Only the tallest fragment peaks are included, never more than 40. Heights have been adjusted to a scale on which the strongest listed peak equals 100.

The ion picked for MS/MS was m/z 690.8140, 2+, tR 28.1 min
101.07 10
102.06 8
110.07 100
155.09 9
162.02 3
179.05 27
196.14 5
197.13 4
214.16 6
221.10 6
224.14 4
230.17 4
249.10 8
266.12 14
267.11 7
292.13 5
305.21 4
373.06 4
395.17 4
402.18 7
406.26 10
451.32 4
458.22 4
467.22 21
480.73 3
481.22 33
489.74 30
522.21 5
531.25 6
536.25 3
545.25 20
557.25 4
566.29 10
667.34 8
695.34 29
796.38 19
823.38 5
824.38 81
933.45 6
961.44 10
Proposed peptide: (+304.21)-TC(+57.02)EEHQLC(+57.02)
Confidence in the match: very strong, 99%
Lower-ranked matches: none in contention
Formula: C49[13C]7H90N14[15N]2O20S2
Calculated mass: 1379.6134 Da
Precursor error: +0.0 ppm
Intensity explained: 78%
Bond coverage: 7 of 7
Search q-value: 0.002
Precursor neutral mass: 1379.613 Da
Termini: one end was not made by the enzyme
Peak annotations: 179.05: y1 +C(+57.02); 292.13: y2 +L; 557.25: y4 +HQ; 406.26: b1 +(+304.21)-T; 566.29: b2 +C(+57.02); 695.34: b3 +E; 824.38: b4 +E; 961.44: b5 +H; 481.22: b5^2+; 545.25: b6^2+ +Q; 402.18: y3-H2O; 536.25: b6-H2O^2+; 667.34: a3; 796.38: a4; 933.45: a5; 249.10: internal EH-H2O; 266.12: internal HQ; 267.11: internal EH; 395.17: internal EHQ; 101.07: immonium Q; 102.06: immonium E; 110.07: immonium H; 305.21: tag ion

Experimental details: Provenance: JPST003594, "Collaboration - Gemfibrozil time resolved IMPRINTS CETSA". The origin of the sample is Homo sapiens. PC3 cells treated with gemfibrozil or DMSO, heat-challenged at several temperatures, soluble proteins digested, TMT16 labelled and pooled per temperature, fractionated offline, analysed on a Q Exactive. Experimental condition: strain: PC3; fraction: 17. Protease: trypsin. MS2 spectra: HCD, acquired on Q Exactive.